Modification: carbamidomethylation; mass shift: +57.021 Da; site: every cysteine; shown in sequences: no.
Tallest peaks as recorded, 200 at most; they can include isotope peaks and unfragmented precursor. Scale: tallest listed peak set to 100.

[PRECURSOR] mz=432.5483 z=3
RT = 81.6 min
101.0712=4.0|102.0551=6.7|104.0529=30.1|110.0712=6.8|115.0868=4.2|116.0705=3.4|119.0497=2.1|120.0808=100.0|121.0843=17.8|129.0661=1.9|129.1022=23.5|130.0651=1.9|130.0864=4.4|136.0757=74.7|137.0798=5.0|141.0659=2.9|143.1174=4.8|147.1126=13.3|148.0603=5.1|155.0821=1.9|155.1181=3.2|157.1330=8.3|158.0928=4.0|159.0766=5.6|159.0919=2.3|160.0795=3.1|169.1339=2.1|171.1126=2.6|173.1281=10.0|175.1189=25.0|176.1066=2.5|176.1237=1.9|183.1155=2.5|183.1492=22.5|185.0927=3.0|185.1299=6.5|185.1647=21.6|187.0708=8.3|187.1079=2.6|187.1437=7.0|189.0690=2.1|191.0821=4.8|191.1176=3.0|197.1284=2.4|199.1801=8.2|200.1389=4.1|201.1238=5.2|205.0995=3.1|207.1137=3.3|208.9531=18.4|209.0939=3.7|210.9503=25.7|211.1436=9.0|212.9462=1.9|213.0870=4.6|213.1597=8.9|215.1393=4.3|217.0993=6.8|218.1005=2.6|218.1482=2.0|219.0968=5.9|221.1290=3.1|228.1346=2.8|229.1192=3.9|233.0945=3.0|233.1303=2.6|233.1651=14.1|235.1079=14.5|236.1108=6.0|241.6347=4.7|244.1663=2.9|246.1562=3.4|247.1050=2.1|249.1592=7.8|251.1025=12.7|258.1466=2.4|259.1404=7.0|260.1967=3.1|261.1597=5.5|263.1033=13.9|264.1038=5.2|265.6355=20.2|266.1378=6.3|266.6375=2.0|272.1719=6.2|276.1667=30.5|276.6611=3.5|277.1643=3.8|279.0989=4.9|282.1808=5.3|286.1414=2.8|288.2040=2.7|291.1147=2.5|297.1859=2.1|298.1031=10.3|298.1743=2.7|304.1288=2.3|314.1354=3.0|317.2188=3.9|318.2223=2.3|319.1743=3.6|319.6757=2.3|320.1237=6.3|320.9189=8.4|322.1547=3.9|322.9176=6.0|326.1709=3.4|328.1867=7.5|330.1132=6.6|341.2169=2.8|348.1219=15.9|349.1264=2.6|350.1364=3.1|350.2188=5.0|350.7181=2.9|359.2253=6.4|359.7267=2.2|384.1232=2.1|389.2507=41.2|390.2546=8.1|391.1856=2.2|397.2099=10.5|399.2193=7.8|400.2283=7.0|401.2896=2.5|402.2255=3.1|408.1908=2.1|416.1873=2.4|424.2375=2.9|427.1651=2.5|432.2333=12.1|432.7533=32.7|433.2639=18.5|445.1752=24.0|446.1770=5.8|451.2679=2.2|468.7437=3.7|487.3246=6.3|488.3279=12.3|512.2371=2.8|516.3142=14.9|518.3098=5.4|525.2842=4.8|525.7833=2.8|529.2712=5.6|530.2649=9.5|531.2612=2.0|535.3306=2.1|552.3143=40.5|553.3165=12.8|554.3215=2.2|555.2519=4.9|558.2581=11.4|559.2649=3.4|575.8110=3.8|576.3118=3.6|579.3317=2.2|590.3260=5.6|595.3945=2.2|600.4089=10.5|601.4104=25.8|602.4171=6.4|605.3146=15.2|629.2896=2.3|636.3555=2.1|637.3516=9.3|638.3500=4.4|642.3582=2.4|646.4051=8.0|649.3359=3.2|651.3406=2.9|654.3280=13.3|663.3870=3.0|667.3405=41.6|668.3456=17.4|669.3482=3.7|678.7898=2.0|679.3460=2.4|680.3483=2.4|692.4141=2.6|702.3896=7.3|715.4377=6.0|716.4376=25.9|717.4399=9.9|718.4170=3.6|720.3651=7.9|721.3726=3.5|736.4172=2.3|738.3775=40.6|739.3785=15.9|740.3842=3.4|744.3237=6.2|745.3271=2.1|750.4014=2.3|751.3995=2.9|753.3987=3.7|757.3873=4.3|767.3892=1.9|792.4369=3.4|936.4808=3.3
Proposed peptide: MTDPIADYLTR
Assignment confidence: 0.99
PTMs: none | Elemental formula: C56H90N14O19S | Precursor mass error: +0.3 ppm | Share of listed intensity explained: 34% | Order taken from the database: M1-T2
Peak labels: 104.0529 immonium M; 136.0757 immonium Y; 137.0798 immonium Y isotope; 158.0928 y1-NH3; 175.1189 y1; 176.1237 y1 isotope; 205.0995 a2; 233.0945 b2; 259.1404 y2-NH3; 276.1667 y2; 276.6611 y4^2+; 282.1808 internal-PIA; 314.1354 internal-TDP; 320.1237 a3; 326.1709 internal-DPI; 330.1132 b3-H2O; 348.1219 b3; 349.1264 b3 isotope; 350.1364 internal-ADY; 389.2507 y3; 390.2546 y3 isotope; 397.2099 internal-DPIA; 427.1651 b4-H2O; 445.1752 b4; 446.1770 b4 isotope; 530.2649 a5; 552.3143 y4; 553.3165 y4 isotope; 554.3215 y4 2nd isotope; 558.2581 b5; 559.2649 b5 isotope; 649.3359 y5-H2O; 667.3405 y5; 668.3456 y5 isotope; 669.3482 y5 2nd isotope; 720.3651 y6-H2O; 721.3726 y6-H2O isotope; 738.3775 y6; 739.3785 y6 isotope; 740.3842 y6 2nd isotope; 744.3237 b7; 745.3271 b7 isotope

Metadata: Proteins were subjected to digestion with trypsin. Run on Orbitrap Exploris 480, fragmented with HCD.